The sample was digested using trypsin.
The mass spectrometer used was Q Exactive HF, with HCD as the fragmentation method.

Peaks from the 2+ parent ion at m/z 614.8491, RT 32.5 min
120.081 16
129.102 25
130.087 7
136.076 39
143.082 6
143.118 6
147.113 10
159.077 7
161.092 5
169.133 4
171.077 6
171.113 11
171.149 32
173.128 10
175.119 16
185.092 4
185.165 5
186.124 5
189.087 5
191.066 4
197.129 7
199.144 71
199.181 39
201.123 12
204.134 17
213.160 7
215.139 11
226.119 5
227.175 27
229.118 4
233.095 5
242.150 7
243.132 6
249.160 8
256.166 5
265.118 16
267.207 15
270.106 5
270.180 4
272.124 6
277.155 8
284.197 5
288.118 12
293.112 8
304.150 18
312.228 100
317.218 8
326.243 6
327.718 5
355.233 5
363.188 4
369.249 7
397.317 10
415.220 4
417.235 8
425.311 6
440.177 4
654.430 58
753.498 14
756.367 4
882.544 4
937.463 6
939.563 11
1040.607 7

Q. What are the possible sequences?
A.
  STTGEVPVVAIR 0.99

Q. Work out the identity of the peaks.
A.
- a2, 161.092
- b2-H2O, 171.077
- y1, 175.119
- b2, 189.087
- b3-H2O, 272.124
- y6^2, 327.718
- y6, 654.430
- y7, 753.498
- y8, 882.544
- y9, 939.563
- y10, 1040.607

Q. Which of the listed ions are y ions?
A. y1, y6, y7, y8, y9 and y10.